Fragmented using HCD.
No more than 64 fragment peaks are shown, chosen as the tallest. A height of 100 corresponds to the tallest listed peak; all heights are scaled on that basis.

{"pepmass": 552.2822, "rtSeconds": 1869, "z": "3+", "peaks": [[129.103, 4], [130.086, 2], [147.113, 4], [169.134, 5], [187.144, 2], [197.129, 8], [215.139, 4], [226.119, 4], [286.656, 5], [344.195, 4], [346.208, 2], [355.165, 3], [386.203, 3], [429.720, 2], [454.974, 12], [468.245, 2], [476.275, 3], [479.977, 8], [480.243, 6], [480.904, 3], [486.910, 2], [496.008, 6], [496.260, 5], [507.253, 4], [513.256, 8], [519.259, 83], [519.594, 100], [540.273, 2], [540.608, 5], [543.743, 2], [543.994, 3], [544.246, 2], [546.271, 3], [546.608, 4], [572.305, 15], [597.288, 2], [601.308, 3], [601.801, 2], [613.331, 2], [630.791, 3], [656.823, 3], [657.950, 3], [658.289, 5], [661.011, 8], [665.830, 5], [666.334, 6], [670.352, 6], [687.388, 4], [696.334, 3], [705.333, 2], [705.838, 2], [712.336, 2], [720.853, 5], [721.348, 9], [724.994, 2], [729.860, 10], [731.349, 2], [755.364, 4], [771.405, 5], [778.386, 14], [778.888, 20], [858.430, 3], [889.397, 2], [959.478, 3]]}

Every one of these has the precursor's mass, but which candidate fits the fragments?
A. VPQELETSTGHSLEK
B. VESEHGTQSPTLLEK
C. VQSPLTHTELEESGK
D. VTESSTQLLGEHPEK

Candidate A, VPQELETSTGHSLEK.

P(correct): 0.99
Matched peaks: 519.594 is y14^3 M+1, 519.259 is y14^3, 778.888 is y14^2 M+1, 778.386 is y14^2, 729.860 is y13^2, 721.348 is y13-17^2, 197.129 is b2, 666.334 is y12^2 M+1, 670.352 is y6, 480.243 is y9^2, 169.134 is a2, 720.853 is y13-18^2, 665.830 is y12^2, 771.405 is y7, 147.113 is y1, 129.103 is y1-18, 546.608 is precursor-17^3, 546.271 is precursor-18^3, 959.478 is y9, 476.275 is y4, 386.203 is y7^2, 858.430 is y8, 656.823 is y12-18^2, 601.308 is y11^2, 355.165 is PQE internal, 597.288 is PQELE internal, 429.720 is y8^2, 486.910 is y13^3, 468.245 is PQEL internal, 130.086 is y1-17, 613.331 is y5